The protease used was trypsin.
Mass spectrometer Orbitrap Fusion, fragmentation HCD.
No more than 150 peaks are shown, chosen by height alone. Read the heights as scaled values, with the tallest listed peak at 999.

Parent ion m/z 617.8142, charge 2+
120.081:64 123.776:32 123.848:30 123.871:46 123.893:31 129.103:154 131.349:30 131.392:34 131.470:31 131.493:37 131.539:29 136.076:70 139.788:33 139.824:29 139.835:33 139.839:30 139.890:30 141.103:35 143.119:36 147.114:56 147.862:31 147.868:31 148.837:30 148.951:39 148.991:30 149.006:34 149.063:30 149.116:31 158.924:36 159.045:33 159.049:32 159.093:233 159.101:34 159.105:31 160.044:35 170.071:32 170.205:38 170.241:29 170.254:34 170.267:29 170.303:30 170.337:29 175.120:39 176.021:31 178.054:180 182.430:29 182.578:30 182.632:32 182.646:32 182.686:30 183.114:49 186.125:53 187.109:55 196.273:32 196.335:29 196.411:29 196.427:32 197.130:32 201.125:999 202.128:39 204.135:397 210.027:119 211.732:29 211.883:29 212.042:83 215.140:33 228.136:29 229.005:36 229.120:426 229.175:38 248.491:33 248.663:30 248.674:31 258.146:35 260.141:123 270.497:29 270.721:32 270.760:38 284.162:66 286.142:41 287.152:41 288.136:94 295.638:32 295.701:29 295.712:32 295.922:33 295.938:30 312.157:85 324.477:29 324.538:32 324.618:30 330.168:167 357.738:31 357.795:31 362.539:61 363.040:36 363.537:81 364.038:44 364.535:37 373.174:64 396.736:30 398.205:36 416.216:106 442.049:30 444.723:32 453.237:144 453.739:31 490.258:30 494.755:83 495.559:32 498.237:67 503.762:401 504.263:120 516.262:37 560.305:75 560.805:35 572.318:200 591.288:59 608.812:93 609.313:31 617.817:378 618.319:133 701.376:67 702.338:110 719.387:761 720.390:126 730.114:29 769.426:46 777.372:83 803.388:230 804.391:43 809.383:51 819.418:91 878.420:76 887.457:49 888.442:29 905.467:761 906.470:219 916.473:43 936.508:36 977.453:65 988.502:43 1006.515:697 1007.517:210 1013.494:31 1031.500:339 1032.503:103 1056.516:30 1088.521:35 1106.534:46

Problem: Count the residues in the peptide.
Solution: Length: 10 residues.

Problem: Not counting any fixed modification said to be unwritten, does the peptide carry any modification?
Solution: Nope.

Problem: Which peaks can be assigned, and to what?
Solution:
147.114 → y1 +K
204.135 → y2 +G
416.216 → y4 +PD
572.318 → y5 +R
719.387 → y6 +F
905.467 → y7 +W
453.237 → y7²⁺
1006.515 → y8 +T
503.762 → y8²⁺
560.305 → y9²⁺ +L
229.120 → b2 +DL
330.168 → b3 +T
819.418 → b6 +WFR
916.473 → b7 +P
1031.500 → b8 +D
1088.521 → b9 +G
129.103 → y1-H2O
186.125 → y2-H2O
187.109 → y2-NH3
398.205 → y4-H2O
701.376 → y6-H2O
887.457 → y7-H2O
888.442 → y7-NH3
444.723 → y7-NH3²⁺
988.502 → y8-H2O
494.755 → y8-H2O²⁺
312.157 → b3-H2O
498.237 → b4-H2O
1013.494 → b8-H2O
201.125 → a2
608.812 → precursor-H2O²⁺
617.817 → precursor²⁺
197.130 → int. LT-H2O
215.140 → int. LT
260.141 → int. TW-CO
288.136 → int. TW
490.258 → int. WFR
516.262 → int. FRPD
120.081 → immonium F
159.093 → immonium W
202.128 → a2 M+1
453.739 → y7²⁺ M+1
504.263 → y8²⁺ M+1
560.805 → y9²⁺ M+1
609.313 → precursor-H2O²⁺ M+1
618.319 → precursor²⁺ M+1
720.390 → y6 M+1
906.470 → y7 M+1
1007.517 → y8 M+1
1032.503 → b8 M+1

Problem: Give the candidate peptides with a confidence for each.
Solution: {"DLTWFRPDGK": "firm, 99%"}